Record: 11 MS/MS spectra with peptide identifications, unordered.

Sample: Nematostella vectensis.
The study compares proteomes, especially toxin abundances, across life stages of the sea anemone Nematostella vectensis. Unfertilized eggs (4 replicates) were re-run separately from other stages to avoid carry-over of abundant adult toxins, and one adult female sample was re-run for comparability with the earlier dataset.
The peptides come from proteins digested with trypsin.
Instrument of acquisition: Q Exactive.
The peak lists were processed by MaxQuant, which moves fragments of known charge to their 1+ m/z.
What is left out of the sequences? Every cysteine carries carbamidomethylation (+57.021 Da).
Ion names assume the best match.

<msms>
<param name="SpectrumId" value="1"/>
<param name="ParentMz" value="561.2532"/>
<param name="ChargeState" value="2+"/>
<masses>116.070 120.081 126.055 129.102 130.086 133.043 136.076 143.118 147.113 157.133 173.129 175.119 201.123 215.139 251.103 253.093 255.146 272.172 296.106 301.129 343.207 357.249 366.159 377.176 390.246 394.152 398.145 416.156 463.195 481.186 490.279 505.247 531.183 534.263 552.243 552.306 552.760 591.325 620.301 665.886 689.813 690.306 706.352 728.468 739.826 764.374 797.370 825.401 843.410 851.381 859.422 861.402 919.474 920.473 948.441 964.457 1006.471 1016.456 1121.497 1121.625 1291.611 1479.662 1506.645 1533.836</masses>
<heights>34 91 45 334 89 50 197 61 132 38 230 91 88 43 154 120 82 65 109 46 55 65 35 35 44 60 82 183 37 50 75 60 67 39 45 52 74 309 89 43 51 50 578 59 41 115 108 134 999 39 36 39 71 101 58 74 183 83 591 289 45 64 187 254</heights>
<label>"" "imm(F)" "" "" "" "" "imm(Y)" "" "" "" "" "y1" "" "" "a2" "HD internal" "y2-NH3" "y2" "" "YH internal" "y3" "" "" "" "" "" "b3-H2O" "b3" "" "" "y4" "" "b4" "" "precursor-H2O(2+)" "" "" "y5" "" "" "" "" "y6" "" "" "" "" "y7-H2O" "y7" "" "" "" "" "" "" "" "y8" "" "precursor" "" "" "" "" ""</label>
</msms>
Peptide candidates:
- DYHDTFAPR (99%)

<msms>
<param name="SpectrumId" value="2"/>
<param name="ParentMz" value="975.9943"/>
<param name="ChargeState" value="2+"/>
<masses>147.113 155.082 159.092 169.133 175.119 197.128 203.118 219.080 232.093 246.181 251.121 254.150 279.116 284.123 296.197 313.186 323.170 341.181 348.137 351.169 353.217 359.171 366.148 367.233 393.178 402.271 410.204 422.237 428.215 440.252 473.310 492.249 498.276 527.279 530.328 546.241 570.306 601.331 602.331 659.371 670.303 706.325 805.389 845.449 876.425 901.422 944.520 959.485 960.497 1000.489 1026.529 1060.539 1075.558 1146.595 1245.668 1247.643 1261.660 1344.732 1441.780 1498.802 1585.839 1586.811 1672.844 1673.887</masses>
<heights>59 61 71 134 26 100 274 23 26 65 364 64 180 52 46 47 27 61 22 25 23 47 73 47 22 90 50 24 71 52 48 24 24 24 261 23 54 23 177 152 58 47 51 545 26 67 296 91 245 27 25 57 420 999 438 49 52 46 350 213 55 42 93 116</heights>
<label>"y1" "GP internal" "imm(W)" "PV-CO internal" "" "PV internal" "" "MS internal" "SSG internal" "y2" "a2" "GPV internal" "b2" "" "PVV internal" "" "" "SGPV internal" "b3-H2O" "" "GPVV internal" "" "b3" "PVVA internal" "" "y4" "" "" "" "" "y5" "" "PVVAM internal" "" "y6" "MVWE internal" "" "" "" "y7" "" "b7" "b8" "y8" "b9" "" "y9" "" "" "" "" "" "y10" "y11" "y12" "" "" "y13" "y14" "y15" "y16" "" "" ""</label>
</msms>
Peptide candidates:
- FMSSGPVVAMVWEGAGVVK (99%)

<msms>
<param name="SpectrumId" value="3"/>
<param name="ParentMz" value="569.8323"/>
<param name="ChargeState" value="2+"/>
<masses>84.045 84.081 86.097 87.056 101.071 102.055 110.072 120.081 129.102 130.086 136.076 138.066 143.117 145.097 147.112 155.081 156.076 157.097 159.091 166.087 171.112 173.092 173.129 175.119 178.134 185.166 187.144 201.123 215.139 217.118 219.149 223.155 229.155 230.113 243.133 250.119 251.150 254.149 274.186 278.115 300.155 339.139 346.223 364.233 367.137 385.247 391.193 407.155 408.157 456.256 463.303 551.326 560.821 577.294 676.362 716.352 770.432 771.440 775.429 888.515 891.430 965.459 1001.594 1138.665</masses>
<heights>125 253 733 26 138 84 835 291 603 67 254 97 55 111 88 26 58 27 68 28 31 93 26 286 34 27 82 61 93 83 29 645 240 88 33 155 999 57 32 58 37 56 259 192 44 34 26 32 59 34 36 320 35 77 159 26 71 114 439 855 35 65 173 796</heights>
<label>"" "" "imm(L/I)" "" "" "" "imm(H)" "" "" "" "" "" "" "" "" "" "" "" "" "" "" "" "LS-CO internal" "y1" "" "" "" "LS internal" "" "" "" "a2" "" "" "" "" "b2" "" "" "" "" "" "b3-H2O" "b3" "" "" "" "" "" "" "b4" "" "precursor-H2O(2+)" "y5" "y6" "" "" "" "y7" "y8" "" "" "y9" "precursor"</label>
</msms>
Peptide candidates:
- HLIVVLSSDR (99%)

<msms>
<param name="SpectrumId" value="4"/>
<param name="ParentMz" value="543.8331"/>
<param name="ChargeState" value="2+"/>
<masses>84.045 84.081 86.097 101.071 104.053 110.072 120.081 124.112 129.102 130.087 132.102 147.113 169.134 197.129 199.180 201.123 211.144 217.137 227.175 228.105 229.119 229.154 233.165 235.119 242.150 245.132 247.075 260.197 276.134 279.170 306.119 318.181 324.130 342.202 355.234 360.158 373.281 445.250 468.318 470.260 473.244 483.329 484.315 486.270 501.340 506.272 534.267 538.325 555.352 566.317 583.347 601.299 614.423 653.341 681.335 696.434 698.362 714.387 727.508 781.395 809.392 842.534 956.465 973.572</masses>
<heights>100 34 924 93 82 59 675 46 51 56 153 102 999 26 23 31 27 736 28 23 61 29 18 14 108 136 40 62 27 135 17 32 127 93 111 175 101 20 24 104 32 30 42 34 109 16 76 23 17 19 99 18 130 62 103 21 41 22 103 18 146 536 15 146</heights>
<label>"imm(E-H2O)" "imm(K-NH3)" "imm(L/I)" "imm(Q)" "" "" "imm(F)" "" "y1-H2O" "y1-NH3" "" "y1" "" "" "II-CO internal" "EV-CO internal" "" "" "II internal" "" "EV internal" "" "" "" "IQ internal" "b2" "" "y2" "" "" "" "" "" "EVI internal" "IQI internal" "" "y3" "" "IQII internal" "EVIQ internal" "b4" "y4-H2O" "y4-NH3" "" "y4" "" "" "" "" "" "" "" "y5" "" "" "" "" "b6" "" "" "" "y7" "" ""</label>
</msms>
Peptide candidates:
- FPEVIQIIK (99%)

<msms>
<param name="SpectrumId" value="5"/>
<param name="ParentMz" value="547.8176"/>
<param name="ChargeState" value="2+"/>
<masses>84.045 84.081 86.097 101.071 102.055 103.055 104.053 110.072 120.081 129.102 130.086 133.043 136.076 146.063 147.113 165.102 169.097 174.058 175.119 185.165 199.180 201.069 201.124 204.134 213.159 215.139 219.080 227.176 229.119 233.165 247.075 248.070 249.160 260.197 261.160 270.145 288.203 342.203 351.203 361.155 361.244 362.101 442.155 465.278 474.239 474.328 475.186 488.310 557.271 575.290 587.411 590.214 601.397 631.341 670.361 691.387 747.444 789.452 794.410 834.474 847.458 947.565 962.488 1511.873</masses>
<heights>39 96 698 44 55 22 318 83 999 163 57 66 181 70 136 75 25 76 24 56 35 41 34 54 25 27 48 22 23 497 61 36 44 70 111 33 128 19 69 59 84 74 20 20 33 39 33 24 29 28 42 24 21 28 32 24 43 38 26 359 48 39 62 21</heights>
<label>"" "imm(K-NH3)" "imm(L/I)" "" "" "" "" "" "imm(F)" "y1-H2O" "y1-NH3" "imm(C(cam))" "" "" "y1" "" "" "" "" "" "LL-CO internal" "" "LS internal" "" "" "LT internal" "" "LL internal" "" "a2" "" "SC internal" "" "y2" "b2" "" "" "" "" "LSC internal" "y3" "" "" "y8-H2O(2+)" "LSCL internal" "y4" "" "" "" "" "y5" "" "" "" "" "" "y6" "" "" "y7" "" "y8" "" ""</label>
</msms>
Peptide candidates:
- FLSCLLTLK (99%)

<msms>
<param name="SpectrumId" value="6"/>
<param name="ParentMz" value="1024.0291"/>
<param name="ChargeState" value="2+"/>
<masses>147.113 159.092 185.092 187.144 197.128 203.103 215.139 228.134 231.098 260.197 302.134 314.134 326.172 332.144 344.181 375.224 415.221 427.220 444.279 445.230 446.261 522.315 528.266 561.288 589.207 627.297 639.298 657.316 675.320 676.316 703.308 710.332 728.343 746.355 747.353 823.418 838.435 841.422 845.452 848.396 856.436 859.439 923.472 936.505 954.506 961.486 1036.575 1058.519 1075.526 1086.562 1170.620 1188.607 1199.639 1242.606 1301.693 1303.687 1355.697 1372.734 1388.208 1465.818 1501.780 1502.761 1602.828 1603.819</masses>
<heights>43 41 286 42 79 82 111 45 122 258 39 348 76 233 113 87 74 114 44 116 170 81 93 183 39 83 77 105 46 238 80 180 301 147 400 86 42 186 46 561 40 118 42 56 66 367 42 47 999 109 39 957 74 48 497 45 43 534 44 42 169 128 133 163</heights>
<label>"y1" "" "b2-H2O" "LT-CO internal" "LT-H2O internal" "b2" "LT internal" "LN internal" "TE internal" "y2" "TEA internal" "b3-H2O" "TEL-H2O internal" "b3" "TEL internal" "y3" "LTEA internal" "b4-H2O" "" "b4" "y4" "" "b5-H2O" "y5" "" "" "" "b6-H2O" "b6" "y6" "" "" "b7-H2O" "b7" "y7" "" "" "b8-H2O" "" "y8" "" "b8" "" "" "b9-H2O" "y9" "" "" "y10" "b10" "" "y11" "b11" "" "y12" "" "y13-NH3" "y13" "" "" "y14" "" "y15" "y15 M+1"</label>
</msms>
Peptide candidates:
- TTELTEALLNLTADDADLK (99%)

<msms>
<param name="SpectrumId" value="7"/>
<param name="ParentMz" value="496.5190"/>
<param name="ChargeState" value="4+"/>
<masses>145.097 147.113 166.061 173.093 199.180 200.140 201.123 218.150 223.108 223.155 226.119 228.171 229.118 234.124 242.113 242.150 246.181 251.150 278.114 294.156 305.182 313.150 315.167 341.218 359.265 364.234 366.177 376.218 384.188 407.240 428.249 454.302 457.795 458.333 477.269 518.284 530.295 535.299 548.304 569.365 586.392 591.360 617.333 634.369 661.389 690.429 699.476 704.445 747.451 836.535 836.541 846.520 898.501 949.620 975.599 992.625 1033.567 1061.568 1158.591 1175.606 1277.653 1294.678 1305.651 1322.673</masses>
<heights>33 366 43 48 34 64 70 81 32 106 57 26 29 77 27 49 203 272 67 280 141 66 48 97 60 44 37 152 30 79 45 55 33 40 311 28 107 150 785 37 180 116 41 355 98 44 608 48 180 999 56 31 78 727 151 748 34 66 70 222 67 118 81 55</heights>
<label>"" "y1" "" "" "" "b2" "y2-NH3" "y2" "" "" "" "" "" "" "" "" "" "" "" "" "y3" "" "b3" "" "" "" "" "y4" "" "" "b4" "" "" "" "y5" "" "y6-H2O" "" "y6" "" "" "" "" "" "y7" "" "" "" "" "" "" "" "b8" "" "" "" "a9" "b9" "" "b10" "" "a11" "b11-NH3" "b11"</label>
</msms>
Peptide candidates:
- AKDINKEVYNFLATASAK (99%)

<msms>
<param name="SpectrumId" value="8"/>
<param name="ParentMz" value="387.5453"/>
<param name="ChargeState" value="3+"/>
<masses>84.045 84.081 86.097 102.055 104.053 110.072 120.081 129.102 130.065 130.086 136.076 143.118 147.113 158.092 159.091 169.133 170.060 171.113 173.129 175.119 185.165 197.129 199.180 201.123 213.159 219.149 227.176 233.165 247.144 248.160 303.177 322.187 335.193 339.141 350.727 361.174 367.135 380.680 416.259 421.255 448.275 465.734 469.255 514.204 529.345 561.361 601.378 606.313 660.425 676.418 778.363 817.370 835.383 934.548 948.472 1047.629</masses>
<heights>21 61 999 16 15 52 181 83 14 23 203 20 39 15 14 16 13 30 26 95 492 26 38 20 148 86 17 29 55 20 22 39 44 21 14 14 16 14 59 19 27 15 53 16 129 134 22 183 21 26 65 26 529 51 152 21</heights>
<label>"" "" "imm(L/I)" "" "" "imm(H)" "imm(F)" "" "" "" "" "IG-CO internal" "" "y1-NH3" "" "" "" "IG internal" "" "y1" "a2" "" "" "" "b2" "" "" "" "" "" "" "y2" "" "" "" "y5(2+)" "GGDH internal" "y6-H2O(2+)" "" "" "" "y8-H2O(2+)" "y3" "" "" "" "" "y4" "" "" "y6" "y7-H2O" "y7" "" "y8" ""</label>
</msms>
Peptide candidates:
- IVIGGDHFFR (99%)

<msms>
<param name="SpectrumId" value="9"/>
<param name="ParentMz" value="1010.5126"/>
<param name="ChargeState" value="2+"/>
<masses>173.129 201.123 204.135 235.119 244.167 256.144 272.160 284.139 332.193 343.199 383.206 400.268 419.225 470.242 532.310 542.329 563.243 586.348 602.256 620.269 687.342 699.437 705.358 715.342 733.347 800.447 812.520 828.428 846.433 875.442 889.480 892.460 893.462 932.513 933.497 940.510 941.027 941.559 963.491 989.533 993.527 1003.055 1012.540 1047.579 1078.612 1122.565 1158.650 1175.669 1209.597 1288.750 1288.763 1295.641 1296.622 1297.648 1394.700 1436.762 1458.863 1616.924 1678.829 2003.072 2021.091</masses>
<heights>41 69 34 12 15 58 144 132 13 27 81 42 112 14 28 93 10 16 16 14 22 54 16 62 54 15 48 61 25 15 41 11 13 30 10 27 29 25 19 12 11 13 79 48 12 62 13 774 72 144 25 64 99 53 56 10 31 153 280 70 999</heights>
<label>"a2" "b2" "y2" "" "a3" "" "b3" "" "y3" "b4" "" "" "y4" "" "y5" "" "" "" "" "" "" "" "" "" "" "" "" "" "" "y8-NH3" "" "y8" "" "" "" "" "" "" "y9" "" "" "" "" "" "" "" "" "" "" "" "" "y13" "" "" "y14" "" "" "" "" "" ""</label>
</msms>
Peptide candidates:
- SLAAPWVSSGTASCIISQGK (90%)

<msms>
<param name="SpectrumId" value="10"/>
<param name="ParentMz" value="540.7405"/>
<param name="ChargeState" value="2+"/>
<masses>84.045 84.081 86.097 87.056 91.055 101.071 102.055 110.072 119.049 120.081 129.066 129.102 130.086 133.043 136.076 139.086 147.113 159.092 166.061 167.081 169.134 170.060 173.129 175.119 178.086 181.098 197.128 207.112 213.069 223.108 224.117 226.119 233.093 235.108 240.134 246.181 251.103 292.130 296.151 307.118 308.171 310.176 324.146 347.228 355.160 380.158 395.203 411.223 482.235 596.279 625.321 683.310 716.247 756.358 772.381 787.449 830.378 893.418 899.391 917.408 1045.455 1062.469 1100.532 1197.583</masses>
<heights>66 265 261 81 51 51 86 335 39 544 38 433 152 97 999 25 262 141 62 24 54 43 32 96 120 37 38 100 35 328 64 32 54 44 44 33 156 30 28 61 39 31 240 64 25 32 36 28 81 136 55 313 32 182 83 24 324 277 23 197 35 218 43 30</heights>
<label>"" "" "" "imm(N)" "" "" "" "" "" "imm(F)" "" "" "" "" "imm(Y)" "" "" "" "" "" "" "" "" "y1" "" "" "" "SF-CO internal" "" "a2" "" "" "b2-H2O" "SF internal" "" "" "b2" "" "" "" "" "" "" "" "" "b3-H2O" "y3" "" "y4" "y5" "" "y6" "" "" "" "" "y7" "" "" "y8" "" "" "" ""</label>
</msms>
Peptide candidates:
- YSFSNSGYR (99%)

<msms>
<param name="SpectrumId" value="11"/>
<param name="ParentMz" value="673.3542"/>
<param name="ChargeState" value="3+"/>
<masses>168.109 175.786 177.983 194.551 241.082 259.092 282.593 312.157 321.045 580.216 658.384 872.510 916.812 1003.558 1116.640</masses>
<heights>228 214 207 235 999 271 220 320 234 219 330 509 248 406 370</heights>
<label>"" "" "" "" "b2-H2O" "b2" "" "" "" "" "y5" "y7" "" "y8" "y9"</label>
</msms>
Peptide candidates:
- (+42.01)-SEVSQESIIMTLLEQIR (90%)